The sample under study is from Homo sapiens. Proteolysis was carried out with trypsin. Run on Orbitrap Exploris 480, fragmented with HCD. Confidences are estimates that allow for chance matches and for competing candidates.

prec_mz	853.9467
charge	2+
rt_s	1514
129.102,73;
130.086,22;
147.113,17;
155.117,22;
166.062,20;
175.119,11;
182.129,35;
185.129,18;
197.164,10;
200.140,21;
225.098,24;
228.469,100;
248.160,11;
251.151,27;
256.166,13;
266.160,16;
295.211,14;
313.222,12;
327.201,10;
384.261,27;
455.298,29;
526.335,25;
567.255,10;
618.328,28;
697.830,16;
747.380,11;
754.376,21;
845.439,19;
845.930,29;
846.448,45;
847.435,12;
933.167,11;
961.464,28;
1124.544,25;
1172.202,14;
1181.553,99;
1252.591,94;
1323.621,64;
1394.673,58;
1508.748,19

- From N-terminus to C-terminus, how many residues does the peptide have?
  A total of 16 residues.

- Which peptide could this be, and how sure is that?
  KALAAAGYDVEKNNSR 0.99

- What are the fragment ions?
  y1 175.12
b2-H2O 182.13
internal AL 185.13
b2 200.14
internal ALA 256.17
b3-H2O 295.21
b3 313.22
internal ALAA 327.20
b4 384.26
b5 455.30
b6 526.34
y5 618.33
y13++ 697.83
y6 747.38
y14++ 754.38
parent-NH3++ 845.44
y7 846.45
y8 961.46
y9 1124.54
y10 1181.55
y11 1252.59
y12 1323.62
y13 1394.67

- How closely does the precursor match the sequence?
  The error is +2.4 ppm relative to the theoretical m/z of 853.9446.